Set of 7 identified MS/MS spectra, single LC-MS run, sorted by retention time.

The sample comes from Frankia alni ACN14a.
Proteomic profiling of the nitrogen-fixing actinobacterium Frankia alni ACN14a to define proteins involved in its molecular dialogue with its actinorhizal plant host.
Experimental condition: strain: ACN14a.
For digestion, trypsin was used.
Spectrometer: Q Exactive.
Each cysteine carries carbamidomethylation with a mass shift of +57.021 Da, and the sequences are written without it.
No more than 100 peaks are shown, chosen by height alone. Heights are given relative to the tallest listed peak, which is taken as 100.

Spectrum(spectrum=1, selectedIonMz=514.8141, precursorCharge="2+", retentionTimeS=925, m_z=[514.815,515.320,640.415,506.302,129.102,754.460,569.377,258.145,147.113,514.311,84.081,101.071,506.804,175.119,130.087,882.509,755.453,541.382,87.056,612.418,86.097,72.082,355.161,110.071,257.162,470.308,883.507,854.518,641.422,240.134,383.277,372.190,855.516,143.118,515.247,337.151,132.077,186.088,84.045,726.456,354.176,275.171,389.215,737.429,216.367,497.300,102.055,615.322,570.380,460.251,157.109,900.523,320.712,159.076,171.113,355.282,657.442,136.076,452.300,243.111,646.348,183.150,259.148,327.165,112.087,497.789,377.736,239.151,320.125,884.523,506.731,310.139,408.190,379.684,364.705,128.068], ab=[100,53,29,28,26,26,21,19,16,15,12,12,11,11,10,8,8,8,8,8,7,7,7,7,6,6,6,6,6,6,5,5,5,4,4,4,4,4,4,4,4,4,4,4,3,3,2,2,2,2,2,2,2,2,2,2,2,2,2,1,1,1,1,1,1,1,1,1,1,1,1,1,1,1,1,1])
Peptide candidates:
* KQLLRDAGK - 0.90
Theoretical neutral mass: 1027.6138 Da; Observed mass: 1027.614 Da
Ion assignments: 514.815 (parent²⁺), 515.320 (parent²⁺ isotope), 506.302 (parent-NH3²⁺), 129.102 (y1-H2O), 754.460 (b6), 258.145 (y3-NH3), 147.113 (y1), 84.081 (imm(K-NH3)), 101.071 (imm(Q)), 506.804 (parent-NH3²⁺ isotope), 130.087 (y1-NH3), 882.509 (b8), 755.453 (y7-NH3), 86.097 (imm(L/I)), 257.162 (b2), 883.507 (b8 isotope), 854.518 (a8), 240.134 (b2-NH3), 383.277 (LLR internal), 372.190 (y4-H2O), 855.516 (a8 isotope), 84.045 (imm(Q-NH3)), 275.171 (y3), 737.429 (b6-NH3), 900.523 (y8), 259.148 (y3-NH3 isotope), 112.087 (imm(R-NH3)), 377.736 (b6²⁺), 239.151 (b2-H2O)

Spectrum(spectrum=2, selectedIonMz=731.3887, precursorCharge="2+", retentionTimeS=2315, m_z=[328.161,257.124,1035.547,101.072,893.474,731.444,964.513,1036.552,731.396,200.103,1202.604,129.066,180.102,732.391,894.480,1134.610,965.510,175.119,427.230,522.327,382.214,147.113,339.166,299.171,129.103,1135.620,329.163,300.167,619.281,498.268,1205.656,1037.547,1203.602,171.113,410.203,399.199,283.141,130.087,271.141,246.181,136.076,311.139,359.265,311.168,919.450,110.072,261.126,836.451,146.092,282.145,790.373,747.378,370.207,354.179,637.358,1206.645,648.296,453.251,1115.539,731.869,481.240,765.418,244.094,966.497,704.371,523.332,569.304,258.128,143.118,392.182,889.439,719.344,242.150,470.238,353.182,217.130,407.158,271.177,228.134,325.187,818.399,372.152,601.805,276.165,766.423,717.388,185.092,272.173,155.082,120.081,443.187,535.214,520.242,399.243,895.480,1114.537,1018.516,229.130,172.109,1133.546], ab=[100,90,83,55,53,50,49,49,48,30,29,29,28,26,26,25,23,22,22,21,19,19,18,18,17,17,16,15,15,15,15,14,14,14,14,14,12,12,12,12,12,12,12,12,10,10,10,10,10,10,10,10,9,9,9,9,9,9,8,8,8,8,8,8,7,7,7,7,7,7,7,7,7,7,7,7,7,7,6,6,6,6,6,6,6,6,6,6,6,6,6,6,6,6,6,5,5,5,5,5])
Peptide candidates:
* GAQAVAAGAQDYLVK - 0.99
Theoretical neutral mass: 1460.7623 Da; Observed mass: 1460.763 Da
Ion assignments: 328.161 (b4), 257.124 (b3), 1035.547 (y10), 101.072 (a2), 893.474 (y8), 964.513 (y9), 1036.552 (y10 isotope), 200.103 (AQ internal), 129.066 (b2), 894.480 (y8 isotope), 1134.610 (y11), 965.510 (y9 isotope), 427.230 (b5), 522.327 (y4), 147.113 (y1), 299.171 (QAV internal), 129.103 (y1-H2O), 1135.620 (y11 isotope), 329.163 (b4 isotope), 300.167 (a4), 498.268 (b6), 1205.656 (y12), 1037.547 (y10 2nd isotope), 171.113 (AV internal), 410.203 (b5-NH3), 130.087 (y1-NH3), 271.141 (AQA internal), 246.181 (y2), 136.076 (imm(Y)), 311.139 (b4-NH3), 359.265 (y3), 836.451 (y7), 370.207 (AQAV internal), 637.358 (y5), 481.240 (b6-NH3), 765.418 (y6), 244.094 (QD internal), 523.332 (y4 isotope), 569.304 (b7), 258.128 (b3 isotope), 143.118 (AV-CO internal), 392.182 (DYL internal), 242.150 (AVA internal), 407.158 (QDY internal), 372.152 (GAQD internal), 766.423 (y6 isotope), 520.242 (QDYL internal), 895.480 (y8 2nd isotope), 1018.516 (y10-NH3), 229.130 (a3), 172.109 (AQ-CO internal)

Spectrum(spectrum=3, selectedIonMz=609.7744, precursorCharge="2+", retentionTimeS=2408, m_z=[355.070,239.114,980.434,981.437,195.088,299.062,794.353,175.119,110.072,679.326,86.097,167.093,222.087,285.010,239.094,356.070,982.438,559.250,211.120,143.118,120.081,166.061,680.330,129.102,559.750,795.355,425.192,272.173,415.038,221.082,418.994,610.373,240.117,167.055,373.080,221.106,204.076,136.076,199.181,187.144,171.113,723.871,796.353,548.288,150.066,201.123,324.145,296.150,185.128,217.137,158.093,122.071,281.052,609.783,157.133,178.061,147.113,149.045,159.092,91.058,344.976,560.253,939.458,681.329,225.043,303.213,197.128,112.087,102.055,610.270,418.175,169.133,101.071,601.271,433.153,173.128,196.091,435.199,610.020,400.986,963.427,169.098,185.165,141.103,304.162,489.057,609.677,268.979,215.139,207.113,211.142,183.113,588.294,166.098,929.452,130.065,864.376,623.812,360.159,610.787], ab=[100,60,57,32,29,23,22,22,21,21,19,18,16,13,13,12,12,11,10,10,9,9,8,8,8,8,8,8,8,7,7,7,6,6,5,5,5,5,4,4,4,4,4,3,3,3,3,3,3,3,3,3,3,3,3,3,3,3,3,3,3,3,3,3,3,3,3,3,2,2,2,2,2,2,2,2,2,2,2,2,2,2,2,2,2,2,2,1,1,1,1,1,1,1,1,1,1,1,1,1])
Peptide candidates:
* THWDMLMER - 0.99
Theoretical neutral mass: 1217.5321 Da; Observed mass: 1217.534 Da
Ion assignments: 239.114 (b2), 980.434 (y7), 981.437 (y7 isotope), 794.353 (y6), 175.119 (y1), 110.072 (imm(H)), 679.326 (y5), 86.097 (imm(L/I)), 982.438 (y7 2nd isotope), 559.250 (y8²⁺), 211.120 (a2), 680.330 (y5 isotope), 559.750 (y8²⁺ isotope), 795.355 (y6 isotope), 425.192 (b3), 240.117 (b2 isotope), 221.106 (b2-H2O), 796.353 (y6 2nd isotope), 548.288 (y4), 324.145 (HW internal), 296.150 (HW-CO internal), 158.093 (y1-NH3), 159.092 (imm(W)), 560.253 (y8²⁺ 2nd isotope), 681.329 (y5 2nd isotope), 112.087 (imm(R-NH3)), 102.055 (imm(E)), 418.175 (y3-NH3), 433.153 (WDM internal), 435.199 (y3), 304.162 (y2), 360.159 (DML internal)

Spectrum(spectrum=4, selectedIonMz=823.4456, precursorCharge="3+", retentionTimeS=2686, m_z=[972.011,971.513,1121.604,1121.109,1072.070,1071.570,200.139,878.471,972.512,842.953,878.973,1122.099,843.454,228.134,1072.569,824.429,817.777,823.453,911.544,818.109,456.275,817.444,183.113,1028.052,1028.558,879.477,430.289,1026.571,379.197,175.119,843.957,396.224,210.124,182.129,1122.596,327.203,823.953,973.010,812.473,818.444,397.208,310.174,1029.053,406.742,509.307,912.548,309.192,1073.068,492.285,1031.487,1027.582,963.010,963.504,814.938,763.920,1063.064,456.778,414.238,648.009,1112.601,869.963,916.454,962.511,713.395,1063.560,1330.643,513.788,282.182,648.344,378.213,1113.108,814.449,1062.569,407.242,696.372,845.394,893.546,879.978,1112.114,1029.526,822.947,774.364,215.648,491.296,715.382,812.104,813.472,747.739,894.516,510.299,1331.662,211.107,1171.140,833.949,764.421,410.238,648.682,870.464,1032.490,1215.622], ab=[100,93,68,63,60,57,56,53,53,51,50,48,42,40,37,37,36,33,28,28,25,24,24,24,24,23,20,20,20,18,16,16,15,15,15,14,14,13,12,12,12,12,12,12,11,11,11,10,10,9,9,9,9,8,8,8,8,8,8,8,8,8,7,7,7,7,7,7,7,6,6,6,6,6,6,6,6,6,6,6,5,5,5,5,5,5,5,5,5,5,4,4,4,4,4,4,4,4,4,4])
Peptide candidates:
* QVVSIWAGTTGKVDDVPVADVRR - 0.99
Theoretical neutral mass: 2467.3183 Da; Observed mass: 2467.315 Da
Ion assignments: 972.011 (y18²⁺ isotope), 971.513 (y18²⁺), 1121.604 (y21²⁺ isotope), 1121.109 (y21²⁺), 1072.070 (y20²⁺ isotope), 1071.570 (y20²⁺), 200.139 (a2), 878.471 (y17²⁺), 972.512 (y18²⁺ 2nd isotope), 842.953 (y16²⁺), 878.973 (y17²⁺ isotope), 1122.099 (y21²⁺ 2nd isotope), 843.454 (y16²⁺ isotope), 228.134 (b2), 1072.569 (y20²⁺ 2nd isotope), 817.777 (parent-H2O³⁺ isotope), 823.453 (parent³⁺), 911.544 (y8), 818.109 (parent-H2O³⁺ 2nd isotope), 456.275 (y8²⁺), 817.444 (parent-H2O³⁺), 1028.052 (y19²⁺), 1028.558 (y19²⁺ isotope), 879.477 (y17²⁺ 2nd isotope), 430.289 (y3), 1026.571 (y9), 175.119 (y1), 843.957 (y16²⁺ 2nd isotope), 396.224 (b4-H2O), 210.124 (b2-H2O), 1122.596 (y21²⁺ 3rd isotope), 327.203 (b3), 973.010 (y18²⁺ 3rd isotope), 812.473 (y7), 818.444 (parent-H2O³⁺ 3rd isotope), 397.208 (b4-NH3), 310.174 (b3-NH3), 1029.053 (y19²⁺ 2nd isotope), 406.742 (y7²⁺), 509.307 (b5-H2O), 912.548 (y8 isotope), 309.192 (b3-H2O), 1073.068 (y20²⁺ 3rd isotope), 1027.582 (y9 isotope), 963.010 (b19²⁺ isotope), 963.504 (b19²⁺ 2nd isotope), 763.920 (y14²⁺), 1063.064 (y20-H2O²⁺ isotope), 456.778 (y8²⁺ isotope), 414.238 (b4), 1112.601 (y21-NH3²⁺), 869.963 (y17-NH3²⁺), 962.511 (b19²⁺), 713.395 (b6), 1063.560 (y20-H2O²⁺ 2nd isotope), 513.788 (y9²⁺), 1113.108 (y21-NH3²⁺ isotope), 814.449 (y15²⁺), 1062.569 (y20-H2O²⁺), 407.242 (y7²⁺ isotope), 696.372 (b6-NH3), 879.978 (y17²⁺ 3rd isotope), 215.648 (y3²⁺), 813.472 (y7 isotope), 747.739 (y21³⁺), 894.516 (y8-NH3), 211.107 (b2-NH3), 833.949 (y16-H2O²⁺), 764.421 (y14²⁺ isotope), 870.464 (y17-NH3²⁺ isotope)

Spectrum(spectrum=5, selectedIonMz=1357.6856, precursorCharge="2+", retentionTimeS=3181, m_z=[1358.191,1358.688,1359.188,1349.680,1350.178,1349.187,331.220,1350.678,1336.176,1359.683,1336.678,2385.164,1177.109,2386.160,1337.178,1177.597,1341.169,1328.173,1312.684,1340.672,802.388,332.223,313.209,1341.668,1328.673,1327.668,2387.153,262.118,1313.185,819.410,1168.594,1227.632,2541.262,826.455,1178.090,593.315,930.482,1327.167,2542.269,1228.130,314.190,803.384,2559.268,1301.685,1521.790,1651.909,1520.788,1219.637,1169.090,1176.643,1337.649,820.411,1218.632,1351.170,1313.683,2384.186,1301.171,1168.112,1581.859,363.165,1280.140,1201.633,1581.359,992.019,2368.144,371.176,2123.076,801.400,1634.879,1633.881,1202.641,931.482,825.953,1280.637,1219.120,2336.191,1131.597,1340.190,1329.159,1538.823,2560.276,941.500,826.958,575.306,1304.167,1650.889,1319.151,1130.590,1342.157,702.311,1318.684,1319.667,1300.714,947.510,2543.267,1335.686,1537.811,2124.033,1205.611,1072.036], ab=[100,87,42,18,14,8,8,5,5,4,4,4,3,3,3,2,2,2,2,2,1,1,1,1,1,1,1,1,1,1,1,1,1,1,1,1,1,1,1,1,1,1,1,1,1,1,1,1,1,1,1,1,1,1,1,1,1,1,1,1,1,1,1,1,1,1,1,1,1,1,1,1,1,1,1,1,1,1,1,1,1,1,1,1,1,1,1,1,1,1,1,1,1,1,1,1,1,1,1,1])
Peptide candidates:
* NFTPICTTELGYVASIKPEFDRR - 0.90
Theoretical neutral mass: 2713.3534 Da; Observed mass: 2713.357 Da
Ion assignments: 1349.680 (parent-NH3²⁺ isotope), 1350.178 (parent-NH3²⁺ 2nd isotope), 1349.187 (parent-NH3²⁺), 331.220 (y2), 1350.678 (parent-NH3²⁺ 3rd isotope), 802.388 (y6-NH3), 332.223 (y2 isotope), 313.209 (y2-H2O), 262.118 (b2), 819.410 (y6), 826.455 (y14²⁺ isotope), 593.315 (y4), 930.482 (y7-NH3), 314.190 (y2-NH3), 1521.790 (y13-NH3 isotope), 1520.788 (y13-NH3), 820.411 (y6 isotope), 1218.632 (y21-NH3²⁺), 2384.186 (b21), 1168.112 (y20-NH3²⁺), 363.165 (b3), 1201.633 (y10-NH3), 371.176 (PIC internal), 801.400 (y6-H2O), 1634.879 (y14-NH3 isotope), 1633.881 (y14-NH3), 1202.641 (y10-NH3 isotope), 931.482 (y7-NH3 isotope), 825.953 (y14²⁺), 1131.597 (y9-NH3 isotope), 1538.823 (y13 isotope), 826.958 (y14²⁺ 2nd isotope), 575.306 (y4-H2O), 1650.889 (y14), 1130.590 (y9-NH3), 702.311 (PICTTE internal), 1300.714 (y11-NH3), 947.510 (y7), 1537.811 (y13), 2124.033 (y18-H2O)

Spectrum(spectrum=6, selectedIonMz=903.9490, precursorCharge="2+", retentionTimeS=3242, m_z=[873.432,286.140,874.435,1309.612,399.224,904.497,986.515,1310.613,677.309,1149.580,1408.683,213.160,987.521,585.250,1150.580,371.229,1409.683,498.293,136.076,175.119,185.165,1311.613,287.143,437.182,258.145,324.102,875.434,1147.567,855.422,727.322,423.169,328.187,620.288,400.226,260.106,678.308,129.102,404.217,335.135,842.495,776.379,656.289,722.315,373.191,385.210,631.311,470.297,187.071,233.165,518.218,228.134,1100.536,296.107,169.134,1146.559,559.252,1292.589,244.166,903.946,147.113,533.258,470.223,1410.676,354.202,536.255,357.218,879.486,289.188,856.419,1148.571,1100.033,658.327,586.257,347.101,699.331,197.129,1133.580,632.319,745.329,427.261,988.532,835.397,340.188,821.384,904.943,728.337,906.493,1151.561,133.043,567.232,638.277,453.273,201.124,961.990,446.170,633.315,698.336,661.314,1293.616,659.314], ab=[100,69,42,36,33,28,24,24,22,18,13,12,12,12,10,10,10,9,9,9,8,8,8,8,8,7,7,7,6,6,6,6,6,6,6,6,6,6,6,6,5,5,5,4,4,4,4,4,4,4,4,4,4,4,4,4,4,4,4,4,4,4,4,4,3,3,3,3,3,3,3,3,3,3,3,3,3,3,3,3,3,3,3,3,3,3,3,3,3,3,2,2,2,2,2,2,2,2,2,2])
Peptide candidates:
* ADVLVCYLPVGSEDAAK - 0.99
Theoretical neutral mass: 1805.8870 Da; Observed mass: 1805.883 Da
Ion assignments: 873.432 (y9), 286.140 (b3), 874.435 (y9 isotope), 1309.612 (y12), 399.224 (b4), 986.515 (y10), 1310.613 (y12 isotope), 677.309 (y7), 1149.580 (y11), 1408.683 (y13), 213.160 (VL internal), 987.521 (y10 isotope), 585.250 (PVGSED internal), 1150.580 (y11 isotope), 371.229 (a4), 1409.683 (y13 isotope), 498.293 (b5), 136.076 (imm(Y)), 185.165 (VL-CO internal), 1311.613 (y12 2nd isotope), 287.143 (b3 isotope), 437.182 (CYL internal), 258.145 (a3), 324.102 (CY internal), 875.434 (y9 2nd isotope), 855.422 (y9-H2O), 423.169 (VCY internal), 328.187 (DVL internal), 620.288 (y6), 400.226 (b4 isotope), 260.106 (VC internal), 678.308 (y7 isotope), 129.102 (y1-H2O), 404.217 (y4), 776.379 (y8), 373.191 (LVC internal), 470.297 (a5), 187.071 (b2), 296.107 (CY-CO internal), 169.134 (PV-CO internal), 1292.589 (y12-NH3), 903.946 (parent²⁺), 147.113 (y1), 533.258 (y5), 470.223 (PVGSE internal), 1410.676 (y13 2nd isotope), 536.255 (LVCY internal), 289.188 (y3), 856.419 (y9-H2O isotope), 658.327 (b6), 586.257 (PVGSED internal isotope), 197.129 (PV internal), 988.532 (y10 2nd isotope), 821.384 (b7), 133.043 (imm(C(cam))), 201.124 (y2-NH3)

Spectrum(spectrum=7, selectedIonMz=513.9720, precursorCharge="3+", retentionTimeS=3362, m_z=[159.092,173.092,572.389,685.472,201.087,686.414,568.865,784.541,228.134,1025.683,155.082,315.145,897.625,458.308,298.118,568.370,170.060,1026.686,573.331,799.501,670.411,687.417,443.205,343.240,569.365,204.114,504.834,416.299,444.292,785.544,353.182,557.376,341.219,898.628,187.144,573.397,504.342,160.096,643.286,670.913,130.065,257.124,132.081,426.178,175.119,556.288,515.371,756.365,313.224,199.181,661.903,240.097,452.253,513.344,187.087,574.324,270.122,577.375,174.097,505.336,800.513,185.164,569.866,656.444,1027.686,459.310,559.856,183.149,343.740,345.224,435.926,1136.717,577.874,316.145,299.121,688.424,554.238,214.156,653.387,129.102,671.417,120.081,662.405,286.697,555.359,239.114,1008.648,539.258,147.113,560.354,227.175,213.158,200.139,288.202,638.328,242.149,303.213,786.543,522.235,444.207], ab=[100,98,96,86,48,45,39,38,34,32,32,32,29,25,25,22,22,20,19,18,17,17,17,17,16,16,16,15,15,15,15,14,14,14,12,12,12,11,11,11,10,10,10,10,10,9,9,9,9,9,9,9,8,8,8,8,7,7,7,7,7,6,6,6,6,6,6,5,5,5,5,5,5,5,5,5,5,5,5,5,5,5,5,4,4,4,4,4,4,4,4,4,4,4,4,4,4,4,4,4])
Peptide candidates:
* AEWQQLVLGVLRK - 0.99
Theoretical neutral mass: 1538.8933 Da; Observed mass: 1538.894 Da
Ion assignments: 159.092 (imm(W)), 173.092 (a2), 572.389 (y5), 685.472 (y6), 201.087 (b2), 568.865 (y10-NH3²⁺), 784.541 (y7), 1025.683 (y9), 315.145 (WQ internal), 897.625 (y8), 1026.686 (y9 isotope), 670.411 (y11²⁺), 443.205 (WQQ internal), 343.240 (y6²⁺), 569.365 (y10-NH3²⁺ isotope), 504.834 (y9-NH3²⁺), 416.299 (y3), 785.544 (y7 isotope), 898.628 (y8 isotope), 573.397 (y5 isotope), 160.096 (imm(W) isotope), 643.286 (b5), 670.913 (y11²⁺ isotope), 257.124 (QQ internal), 556.288 (WQQL internal), 756.365 (b6), 661.903 (y11-NH3²⁺), 577.375 (y10²⁺), 174.097 (a2 isotope), 505.336 (y9-NH3²⁺ isotope), 185.164 (LV-CO internal), 569.866 (y10-NH3²⁺ 2nd isotope), 1027.686 (y9 2nd isotope), 343.740 (y6²⁺ isotope), 1136.717 (y10-NH3), 577.874 (y10²⁺ isotope), 316.145 (WQ internal isotope), 214.156 (QL-CO internal), 129.102 (y1-H2O), 671.417 (y11²⁺ 2nd isotope), 662.405 (y11-NH3²⁺ isotope), 286.697 (y5²⁺), 555.359 (y5-NH3), 1008.648 (y9-NH3), 147.113 (y1), 213.158 (LV internal), 200.139 (y3-NH3²⁺), 242.149 (QL internal), 303.213 (y2), 786.543 (y7 2nd isotope), 444.207 (WQQ internal isotope)
Likely also present: GGLILDIGLR/2 at m/z 513.82, with 175.119 (y1), 228.134 (b3), 288.202 (y2), 341.219 (b4), 345.224 (y3), 458.308 (y4), 799.501 (y7)